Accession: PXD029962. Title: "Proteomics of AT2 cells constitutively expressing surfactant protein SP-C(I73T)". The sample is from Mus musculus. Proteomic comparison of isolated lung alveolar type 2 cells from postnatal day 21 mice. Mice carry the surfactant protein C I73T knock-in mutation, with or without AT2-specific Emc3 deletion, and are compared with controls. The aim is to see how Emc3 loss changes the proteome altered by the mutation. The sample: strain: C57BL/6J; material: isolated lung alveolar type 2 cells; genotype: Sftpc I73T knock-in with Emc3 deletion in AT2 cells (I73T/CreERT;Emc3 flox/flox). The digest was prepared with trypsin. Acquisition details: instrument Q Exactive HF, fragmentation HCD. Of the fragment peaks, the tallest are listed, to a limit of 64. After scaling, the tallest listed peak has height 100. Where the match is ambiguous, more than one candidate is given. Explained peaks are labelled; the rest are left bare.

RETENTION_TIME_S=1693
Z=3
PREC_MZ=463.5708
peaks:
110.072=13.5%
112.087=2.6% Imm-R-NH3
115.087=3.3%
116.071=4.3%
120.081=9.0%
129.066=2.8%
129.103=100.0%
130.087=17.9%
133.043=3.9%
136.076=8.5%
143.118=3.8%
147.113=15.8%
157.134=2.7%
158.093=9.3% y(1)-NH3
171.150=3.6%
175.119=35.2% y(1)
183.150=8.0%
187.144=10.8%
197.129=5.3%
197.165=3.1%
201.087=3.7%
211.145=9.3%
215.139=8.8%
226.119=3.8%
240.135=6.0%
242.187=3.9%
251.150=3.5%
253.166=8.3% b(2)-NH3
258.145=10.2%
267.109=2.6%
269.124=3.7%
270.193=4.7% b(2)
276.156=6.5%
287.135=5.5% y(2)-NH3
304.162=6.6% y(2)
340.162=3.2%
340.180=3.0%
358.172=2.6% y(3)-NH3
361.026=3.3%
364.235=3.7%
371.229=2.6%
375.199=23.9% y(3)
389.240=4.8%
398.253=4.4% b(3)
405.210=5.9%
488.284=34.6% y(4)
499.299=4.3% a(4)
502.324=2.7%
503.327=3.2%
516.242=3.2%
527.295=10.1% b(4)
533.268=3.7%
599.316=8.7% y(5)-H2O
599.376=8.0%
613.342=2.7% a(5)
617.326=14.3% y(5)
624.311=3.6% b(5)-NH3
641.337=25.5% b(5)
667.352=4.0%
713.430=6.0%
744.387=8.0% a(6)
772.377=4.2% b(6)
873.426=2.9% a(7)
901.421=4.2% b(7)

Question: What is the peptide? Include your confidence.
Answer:
  LRQENMELAER (prob. 99%)

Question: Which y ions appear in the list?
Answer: y1, y2, y3, y4 and y5.

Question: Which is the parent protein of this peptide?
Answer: Alpha-taxilin (Txlna, Q6PAM1), residues 298 to 308.